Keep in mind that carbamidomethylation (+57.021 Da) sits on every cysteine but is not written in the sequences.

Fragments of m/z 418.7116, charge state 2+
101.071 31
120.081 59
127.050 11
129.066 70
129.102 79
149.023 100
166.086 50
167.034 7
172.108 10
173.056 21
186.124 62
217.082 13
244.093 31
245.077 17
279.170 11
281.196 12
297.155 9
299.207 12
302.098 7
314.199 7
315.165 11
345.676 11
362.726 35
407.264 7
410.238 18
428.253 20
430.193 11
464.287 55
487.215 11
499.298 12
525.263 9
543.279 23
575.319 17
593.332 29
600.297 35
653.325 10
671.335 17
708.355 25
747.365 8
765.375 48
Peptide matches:
- AGDEGKLF 0.99
Modifications: none
Elemental formula: C37H57N9O13
Calculated monoisotopic mass: 835.4076 Da
Explained intensity: 64%
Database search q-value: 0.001
From protein: Large ribosomal subunit protein bL9 (rplI, P0A7R3)
Taxon: Escherichia coli
Neutral mass: 835.409 Da
Specificity: one end was not made by the enzyme
What each peak is: b2 (129.066), internal-GK (186.124), imm F (120.081), y4 (464.287), y1 (166.086), y7 (765.375), a2 (101.071), b3 (244.093), y5 (593.332), y6 (708.355), internal-GD (173.056), internal-EGKL (428.253), y5-H2O (575.319), b7 (671.335), internal-DE (245.077), internal-DE-CO (217.082), internal-GKL (299.207), internal-DEGK (430.193), internal-EGK (315.165), y2 (279.170), y6-H2O++ (345.676), b7-H2O (653.325), internal-EGK-H2O (297.155), y7-H2O (747.365), internal-GDE (302.098), y3 (407.264)

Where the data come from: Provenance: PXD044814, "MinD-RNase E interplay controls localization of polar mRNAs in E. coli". Source species: Escherichia coli. Recorded for this sample: strain: chi1488 (minicell-producing); material: minicells (cell poles); extract: anti-GFP pull-down of MS2-GFP-bound RNA, on-bead tryptic digest. Protein cleavage by trypsin. The spectra were recorded on Q Exactive Plus. Peaks come from MaxQuant's processed lists, in which most multiply charged fragments are given as 1+.